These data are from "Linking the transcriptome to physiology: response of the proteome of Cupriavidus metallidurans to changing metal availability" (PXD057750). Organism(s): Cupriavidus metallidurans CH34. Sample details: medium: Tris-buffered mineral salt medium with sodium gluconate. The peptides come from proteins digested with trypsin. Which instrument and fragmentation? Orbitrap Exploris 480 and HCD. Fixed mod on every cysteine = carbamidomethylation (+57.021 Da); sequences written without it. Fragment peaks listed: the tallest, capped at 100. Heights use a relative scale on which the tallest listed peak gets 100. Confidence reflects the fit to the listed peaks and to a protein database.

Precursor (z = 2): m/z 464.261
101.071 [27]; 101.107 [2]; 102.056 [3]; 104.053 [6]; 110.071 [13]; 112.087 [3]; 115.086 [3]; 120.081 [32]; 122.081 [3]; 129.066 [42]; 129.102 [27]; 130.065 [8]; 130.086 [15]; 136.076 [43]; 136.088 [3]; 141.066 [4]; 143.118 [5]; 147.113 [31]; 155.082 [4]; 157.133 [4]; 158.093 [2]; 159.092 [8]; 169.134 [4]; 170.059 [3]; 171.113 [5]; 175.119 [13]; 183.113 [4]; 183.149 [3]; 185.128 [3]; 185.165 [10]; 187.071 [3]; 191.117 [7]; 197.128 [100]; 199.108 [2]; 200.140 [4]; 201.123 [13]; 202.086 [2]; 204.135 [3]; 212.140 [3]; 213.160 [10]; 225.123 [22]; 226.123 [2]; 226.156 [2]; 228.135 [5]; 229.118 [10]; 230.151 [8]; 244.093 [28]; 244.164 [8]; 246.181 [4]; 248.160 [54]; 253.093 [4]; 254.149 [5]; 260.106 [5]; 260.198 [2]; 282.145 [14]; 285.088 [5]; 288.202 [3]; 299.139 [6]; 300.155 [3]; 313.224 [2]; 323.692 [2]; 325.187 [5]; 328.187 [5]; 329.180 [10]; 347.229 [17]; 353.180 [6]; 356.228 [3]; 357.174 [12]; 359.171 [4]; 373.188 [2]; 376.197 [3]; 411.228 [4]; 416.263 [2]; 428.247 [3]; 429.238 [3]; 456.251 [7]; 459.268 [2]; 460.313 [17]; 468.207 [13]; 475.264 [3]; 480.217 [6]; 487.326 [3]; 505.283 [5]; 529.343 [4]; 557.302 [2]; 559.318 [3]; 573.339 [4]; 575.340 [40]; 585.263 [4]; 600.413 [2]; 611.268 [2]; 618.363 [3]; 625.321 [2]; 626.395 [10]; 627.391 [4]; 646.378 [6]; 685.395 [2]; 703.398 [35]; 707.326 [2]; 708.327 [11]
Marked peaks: y1 +K 147.113; y2 +T 248.160; y3 +V 347.229; y4 +L 460.313; y5 +D 575.340; y6 +A 646.378; y6(2+) 323.692; y7 +G 703.398; b2 +(pyro)-QI 225.123; b3 +G 282.145; b4 +A 353.180; b5 +D 468.207; y1-H2O 129.102; y1-NH3 130.086; y2-H2O 230.151; y7-H2O 685.395; a2 197.128; a3 254.149; a4 325.187; int(GA) 129.066; int(IG-CO) 143.118; int(IG) 171.113; int(VT-H2O) 183.113; int(LV-CO) 185.165; int(AD) 187.071; int(VT) 201.123; int(LV) 213.160; int(DL) 229.118; int(GAD) 244.093; int(ADL) 300.155; int(DLV) 328.187; int(IGAD) 357.174; immonium Q 101.071; immonium K 101.107
What it could be:
- (pyro)-QIGADLVTK [0.99]
Monoisotopic mass: 926.5073 Da
Bond coverage: 7 of 8
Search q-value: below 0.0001
Residues the ladder does not order: Q1-I2